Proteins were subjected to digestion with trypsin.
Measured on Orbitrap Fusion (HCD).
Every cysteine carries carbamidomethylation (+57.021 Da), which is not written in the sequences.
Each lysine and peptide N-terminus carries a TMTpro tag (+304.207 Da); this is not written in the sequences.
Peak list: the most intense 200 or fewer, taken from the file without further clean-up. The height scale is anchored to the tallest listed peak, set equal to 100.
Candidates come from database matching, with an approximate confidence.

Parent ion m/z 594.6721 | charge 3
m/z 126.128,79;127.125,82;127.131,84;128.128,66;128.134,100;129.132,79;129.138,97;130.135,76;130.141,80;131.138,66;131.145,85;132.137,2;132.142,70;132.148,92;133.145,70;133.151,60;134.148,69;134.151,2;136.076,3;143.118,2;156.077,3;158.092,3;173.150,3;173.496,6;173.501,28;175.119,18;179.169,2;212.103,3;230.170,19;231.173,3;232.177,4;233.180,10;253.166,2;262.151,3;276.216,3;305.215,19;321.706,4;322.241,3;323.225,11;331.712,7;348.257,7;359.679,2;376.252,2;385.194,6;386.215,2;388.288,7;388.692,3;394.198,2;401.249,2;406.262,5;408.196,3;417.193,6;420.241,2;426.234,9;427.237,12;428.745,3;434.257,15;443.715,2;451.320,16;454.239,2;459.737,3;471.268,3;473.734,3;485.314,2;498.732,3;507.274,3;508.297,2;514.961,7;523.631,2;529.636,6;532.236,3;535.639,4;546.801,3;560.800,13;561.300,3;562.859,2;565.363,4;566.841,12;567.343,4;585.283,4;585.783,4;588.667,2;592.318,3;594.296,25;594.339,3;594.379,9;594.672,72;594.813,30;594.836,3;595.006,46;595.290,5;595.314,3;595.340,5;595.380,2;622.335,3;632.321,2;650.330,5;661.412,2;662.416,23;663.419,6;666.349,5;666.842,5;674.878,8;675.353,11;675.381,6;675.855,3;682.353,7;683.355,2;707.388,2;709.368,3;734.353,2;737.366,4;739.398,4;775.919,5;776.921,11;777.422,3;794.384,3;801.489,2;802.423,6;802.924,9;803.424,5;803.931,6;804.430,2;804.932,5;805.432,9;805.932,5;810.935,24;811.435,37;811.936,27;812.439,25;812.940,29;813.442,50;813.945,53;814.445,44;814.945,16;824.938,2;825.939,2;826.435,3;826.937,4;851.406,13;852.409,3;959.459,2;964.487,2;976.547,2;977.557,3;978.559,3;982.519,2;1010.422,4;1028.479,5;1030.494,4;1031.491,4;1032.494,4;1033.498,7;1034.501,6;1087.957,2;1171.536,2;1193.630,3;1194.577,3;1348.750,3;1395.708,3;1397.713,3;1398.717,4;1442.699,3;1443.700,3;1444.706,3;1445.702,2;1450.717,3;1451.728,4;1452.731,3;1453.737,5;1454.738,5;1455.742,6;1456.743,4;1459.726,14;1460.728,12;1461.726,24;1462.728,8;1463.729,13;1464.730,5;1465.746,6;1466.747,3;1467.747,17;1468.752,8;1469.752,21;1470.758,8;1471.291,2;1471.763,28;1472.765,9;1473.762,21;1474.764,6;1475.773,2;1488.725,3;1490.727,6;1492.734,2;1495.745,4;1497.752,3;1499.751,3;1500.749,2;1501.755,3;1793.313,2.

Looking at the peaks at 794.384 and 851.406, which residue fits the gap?
Observed difference: 57.022. Matching residue: glycine (G). Residue mass: 57.021.

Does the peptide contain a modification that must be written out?
No, there is none to report.

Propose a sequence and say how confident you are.
ESESGGLRPNK
P(correct): 0.99

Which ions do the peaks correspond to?
126.128 reporter | 127.125 reporter | 127.131 reporter | 128.128 reporter | 128.134 reporter | 129.132 reporter | 129.138 reporter | 130.135 reporter | 130.141 reporter | 131.138 reporter | 131.145 reporter | 132.137 reporter | 132.142 reporter | 132.148 reporter | 133.145 reporter | 133.151 reporter | 134.148 reporter | 134.151 reporter | 305.215 tag ion | 331.712 y3²⁺ | 401.249 y4-NH3²⁺ | 406.262 a1 | 434.257 b1 | 451.320 y1 | 560.800 b8²⁺ | 561.300 b8²⁺ M+1 | 565.363 y2 | 566.841 y8²⁺ | 567.343 y8²⁺ M+1 | 588.667 p-H2O³⁺ | 594.672 p³⁺ | 595.006 p³⁺ M+1 | 595.340 p³⁺ M+2 | 622.335 a3 | 632.321 b3-H2O | 650.330 b3 | 662.416 y3 | 663.419 y3 M+1 | 666.349 b10²⁺ | 674.878 y10²⁺ | 675.381 y10²⁺ M+1 | 709.368 a4 | 737.366 b4 | 794.384 b5 | 801.489 y4-NH3 | 851.406 b6 | 852.409 b6 M+1 | 964.487 b7 | 1348.750 y10

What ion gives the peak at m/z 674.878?
That peak, m/z 674.878, is y10²⁺: the last 10 residues (SESGGLRPNK), charge 2+.

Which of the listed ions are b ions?
b1, b3, b4, b5, b6, b7, b8 and b10.